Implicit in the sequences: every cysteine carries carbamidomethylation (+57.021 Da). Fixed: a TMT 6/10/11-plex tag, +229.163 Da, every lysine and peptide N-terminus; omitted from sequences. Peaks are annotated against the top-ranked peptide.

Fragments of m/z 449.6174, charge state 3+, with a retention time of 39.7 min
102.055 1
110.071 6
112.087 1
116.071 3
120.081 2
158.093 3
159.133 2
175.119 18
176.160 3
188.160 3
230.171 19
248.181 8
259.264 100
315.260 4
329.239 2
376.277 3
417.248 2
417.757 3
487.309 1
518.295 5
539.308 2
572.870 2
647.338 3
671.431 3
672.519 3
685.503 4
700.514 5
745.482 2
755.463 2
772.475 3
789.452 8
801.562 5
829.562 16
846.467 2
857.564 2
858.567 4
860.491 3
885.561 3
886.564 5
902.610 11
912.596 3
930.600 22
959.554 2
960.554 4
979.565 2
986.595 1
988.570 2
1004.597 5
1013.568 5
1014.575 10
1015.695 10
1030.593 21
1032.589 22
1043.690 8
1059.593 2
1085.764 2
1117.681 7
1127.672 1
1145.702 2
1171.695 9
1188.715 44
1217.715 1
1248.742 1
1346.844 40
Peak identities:
1346.844  parent
930.600  b_4
230.171  whole tag
175.119  y_1
829.562  b_3
902.610  a_4
1015.695  a_5
1043.690  b_5
801.562  a_3
518.295  y_4
700.514  b_2
1004.597  y_6
315.260  a_1
158.093  y_1-17
912.596  b_4-18
647.338  y_5
672.519  a_2
417.248  y_3
112.087  imm R-17
102.055  imm E
986.595  y_6-18
Interpretation: LKETLER (prob. 99%)
PTMs: only the fixed ones | Chemical formula: C54[13C]8H109N13[15N]2O17 | Calculated monoisotopic mass: 1345.8335 Da | Precursor error: -2.3 ppm | Matched intensity: 37% | Backbone bonds with an ion: 6 of 6 | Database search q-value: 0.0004 | Protein: Stage IV sporulation protein A (spoIVA, P35149) | Location: 472-478 | Protein's organism: Bacillus subtilis | Measured neutral mass: 1345.830 Da | Order not shown by the fragments: none

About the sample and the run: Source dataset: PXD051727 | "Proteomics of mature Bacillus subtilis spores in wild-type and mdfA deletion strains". The sample originates from Bacillus subtilis PY79. The sample: strain: PY79; material: mature spores; extract: high pH reversed-phase peptide fraction; fraction: 7. Digested with trypsin. Instrument of acquisition: Orbitrap Fusion.